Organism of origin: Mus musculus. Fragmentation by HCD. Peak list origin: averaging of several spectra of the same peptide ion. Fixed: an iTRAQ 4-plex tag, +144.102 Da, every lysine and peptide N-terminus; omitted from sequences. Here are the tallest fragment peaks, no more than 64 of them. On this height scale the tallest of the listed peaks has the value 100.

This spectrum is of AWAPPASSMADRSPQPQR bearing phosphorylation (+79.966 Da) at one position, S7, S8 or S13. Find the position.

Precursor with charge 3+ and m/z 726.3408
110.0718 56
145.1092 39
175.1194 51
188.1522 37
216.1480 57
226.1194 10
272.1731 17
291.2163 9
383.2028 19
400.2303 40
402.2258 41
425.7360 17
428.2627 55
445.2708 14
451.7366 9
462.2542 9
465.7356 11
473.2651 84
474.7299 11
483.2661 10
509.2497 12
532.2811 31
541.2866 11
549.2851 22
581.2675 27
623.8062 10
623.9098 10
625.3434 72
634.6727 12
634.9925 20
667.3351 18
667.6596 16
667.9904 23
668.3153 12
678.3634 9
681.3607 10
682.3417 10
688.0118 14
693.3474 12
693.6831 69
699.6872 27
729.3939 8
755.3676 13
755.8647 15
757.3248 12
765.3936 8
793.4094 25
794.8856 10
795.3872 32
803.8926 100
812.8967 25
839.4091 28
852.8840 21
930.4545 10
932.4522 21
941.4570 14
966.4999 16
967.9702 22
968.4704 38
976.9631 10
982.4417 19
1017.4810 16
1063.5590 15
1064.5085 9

Compatible with y7++ at 474.7299 and b12++ at 693.3474: S13. Not compatible: S8. The signal assigned to y7++ at 474.7299 and b12++ at 693.3474 is compatible with S13 and not with S7. Site: S13. Peptide: AWAPPASSMADRS[Phospho]PQPQR.

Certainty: 0.98
Marked peaks:
- y15-H3PO4++, 803.8926
- b3, 473.2651
- y5, 625.3434
- precursor-H3PO4+++, 693.6831
- b1, 216.1480
- y1, 175.1194
- b2, 402.2258
- y3, 400.2303
- tag ion, 145.1092
- a1, 188.1522
- y16-H3PO4++, 839.4091
- y15++, 852.8840
- y17-H3PO4++, 932.4522
- y3-NH3, 383.2028
- y7-H3PO4++, 425.7360
- y14-H3PO4++ iso1, 755.8647
- a3, 445.2708
- y14-H3PO4++, 755.3676
- b12++, 693.3474
- y7++, 474.7299
- int PQ, 226.1194